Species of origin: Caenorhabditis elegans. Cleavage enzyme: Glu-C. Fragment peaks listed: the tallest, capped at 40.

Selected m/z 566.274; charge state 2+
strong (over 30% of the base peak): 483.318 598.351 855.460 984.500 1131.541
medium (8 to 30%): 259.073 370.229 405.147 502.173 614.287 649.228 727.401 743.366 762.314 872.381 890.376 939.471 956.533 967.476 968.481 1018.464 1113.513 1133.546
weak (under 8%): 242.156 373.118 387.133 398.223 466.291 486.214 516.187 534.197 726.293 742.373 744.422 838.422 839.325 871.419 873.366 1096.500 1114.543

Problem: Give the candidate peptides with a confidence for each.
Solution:
* LKQLDEQEE	confident, 99%

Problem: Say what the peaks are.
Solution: b8 (984.500); b7 (855.460); b5 (598.351); y7 (890.376); b6 (727.401); y5 (649.228); y8 (1018.464); b8-NH3+i (968.481); b8-NH3 (967.476); y6 (762.314); y4-H2O (516.187); y4 (534.197); b7-NH3 (838.422)